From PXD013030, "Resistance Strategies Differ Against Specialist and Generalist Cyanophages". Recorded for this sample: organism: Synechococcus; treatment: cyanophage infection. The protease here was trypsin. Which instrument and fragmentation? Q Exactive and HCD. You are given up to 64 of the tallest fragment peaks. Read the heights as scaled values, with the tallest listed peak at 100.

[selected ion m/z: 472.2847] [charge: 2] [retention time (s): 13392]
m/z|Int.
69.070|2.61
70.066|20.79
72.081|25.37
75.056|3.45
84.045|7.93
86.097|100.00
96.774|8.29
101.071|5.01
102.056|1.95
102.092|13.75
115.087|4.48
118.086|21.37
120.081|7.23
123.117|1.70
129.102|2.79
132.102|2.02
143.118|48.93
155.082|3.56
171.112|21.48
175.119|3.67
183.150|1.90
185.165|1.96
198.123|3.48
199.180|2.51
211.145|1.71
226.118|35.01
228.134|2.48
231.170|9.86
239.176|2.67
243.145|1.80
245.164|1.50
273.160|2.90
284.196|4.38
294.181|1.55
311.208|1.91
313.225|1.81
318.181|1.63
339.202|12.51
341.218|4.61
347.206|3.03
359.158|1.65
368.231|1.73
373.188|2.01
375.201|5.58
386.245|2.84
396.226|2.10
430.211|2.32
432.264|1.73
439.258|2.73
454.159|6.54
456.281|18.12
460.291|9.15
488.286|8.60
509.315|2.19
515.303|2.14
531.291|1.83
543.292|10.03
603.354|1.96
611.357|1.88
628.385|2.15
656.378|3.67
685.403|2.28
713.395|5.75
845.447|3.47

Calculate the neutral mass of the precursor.
942.555 Da = 2 × (m/z − 1.00728).

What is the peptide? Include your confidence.
GILGFPQIV
Conf.: firm

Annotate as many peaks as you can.
86.097 (L/I immonium), 143.118 (a2), 226.118 (internal PQ), 72.081 (V immonium), 171.112 (b2), 118.086 (y1), 70.066 (P immonium), 456.281 (y4), 339.202 (internal PQI), 231.170 (y2), 460.291 (a5), 488.286 (b5), 84.045 (Q-NH3 immonium), 120.081 (F immonium), 713.395 (b7), 101.071 (Q immonium), 341.218 (b4), 284.196 (b3), 198.123 (internal PQ-CO), 439.258 (y4-NH3), 430.211 (internal GFPQ), 685.403 (a7), 373.188 (internal FPQ), 603.354 (y5), 313.225 (a4), 318.181 (internal LGF)

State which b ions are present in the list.
b2, b3, b4, b5 and b7.

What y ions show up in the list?
y1, y2, y4 and y5.

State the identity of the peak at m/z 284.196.
At m/z 284.196: b3, corresponding to the first 3 residues (GIL), charge 1+.

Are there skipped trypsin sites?
No, none.